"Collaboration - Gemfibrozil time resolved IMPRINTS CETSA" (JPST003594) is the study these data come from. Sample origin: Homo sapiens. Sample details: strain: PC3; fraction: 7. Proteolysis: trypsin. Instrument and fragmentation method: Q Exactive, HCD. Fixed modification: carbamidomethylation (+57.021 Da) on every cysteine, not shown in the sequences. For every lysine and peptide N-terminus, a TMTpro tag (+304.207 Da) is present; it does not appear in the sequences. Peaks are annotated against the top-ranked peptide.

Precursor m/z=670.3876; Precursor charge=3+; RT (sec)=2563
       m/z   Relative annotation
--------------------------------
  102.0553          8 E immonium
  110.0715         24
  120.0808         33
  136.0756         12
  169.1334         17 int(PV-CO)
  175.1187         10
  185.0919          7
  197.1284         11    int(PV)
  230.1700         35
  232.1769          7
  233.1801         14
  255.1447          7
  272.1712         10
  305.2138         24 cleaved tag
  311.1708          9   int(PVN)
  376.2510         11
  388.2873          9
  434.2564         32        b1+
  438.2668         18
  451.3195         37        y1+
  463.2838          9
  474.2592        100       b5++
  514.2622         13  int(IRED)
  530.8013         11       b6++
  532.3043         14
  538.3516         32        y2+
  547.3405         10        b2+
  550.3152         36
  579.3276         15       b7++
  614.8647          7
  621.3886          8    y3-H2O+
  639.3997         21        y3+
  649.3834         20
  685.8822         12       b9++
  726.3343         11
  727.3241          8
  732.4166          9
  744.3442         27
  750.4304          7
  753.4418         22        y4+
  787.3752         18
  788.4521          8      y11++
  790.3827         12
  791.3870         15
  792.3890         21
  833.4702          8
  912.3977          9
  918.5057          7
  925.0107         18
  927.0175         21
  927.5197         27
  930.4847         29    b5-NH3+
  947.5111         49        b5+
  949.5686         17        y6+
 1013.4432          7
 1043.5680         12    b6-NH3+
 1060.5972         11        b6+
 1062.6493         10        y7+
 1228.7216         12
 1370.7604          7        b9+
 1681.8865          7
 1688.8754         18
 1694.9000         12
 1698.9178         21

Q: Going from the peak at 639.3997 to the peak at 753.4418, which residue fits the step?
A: Observed difference: 114.0421. Matching residue: asparagine (N). Residue mass: 114.0429.

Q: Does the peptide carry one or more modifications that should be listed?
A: No.

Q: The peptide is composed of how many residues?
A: Number of residues: 12.

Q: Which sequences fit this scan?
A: EIREDLPVNTSK (confidence 99%)

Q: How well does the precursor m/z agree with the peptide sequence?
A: Against the calculated m/z of 670.3889, the error is -2.0 ppm.

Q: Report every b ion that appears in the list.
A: b1, b2, b5, b6, b7 and b9.